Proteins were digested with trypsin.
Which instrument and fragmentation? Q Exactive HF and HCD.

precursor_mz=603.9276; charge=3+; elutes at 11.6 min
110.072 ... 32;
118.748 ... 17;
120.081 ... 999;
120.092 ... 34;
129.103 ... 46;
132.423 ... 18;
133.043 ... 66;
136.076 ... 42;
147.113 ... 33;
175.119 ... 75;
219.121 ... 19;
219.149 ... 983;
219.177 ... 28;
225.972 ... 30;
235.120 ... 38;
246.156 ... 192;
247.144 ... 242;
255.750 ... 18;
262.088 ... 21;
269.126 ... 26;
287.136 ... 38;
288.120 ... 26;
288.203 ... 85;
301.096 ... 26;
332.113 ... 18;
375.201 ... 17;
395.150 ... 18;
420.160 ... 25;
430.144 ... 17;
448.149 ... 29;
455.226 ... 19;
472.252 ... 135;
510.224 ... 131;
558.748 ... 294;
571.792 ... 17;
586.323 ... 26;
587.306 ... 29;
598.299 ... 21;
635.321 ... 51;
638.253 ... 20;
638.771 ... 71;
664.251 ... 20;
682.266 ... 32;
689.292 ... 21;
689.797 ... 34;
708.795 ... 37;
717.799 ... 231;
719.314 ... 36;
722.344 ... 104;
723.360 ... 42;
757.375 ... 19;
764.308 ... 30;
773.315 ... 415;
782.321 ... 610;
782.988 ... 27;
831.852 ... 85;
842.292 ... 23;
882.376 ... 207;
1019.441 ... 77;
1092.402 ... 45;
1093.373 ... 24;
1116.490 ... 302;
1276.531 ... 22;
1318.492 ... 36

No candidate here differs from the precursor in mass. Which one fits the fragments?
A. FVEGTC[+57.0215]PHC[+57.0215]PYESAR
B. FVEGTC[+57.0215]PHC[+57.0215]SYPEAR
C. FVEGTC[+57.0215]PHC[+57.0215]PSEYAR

Choice B (FVEGTC[+57.0215]PHC[+57.0215]SYPEAR). Ion matches (b and y): 15 for A, 18 for B and 15 for C.

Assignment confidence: 99%
Annotation:
110.072 immonium H
120.081 immonium F
133.043 immonium C(cam)
136.076 immonium Y
175.119 y1
219.149 a2
235.120 internal-PH
246.156 y2
247.144 b2
262.088 internal-TC[+57.0215]
288.120 internal-EGT
375.201 y3
395.150 internal-C[+57.0215]PH
448.149 internal-EGTC[+57.0215]
455.226 y4-NH3
472.252 y4
510.224 y8 2+
558.748 y9 2+
635.321 y5
638.771 y10 2+
689.292 y11 2+
689.797 y11 2+ isotope
708.795 y12-H2O 2+
717.799 y12 2+
722.344 y6
773.315 b7-H2O
782.321 y13 2+
831.852 y14 2+
882.376 y7
1019.441 y8
1116.490 y9
1276.531 y10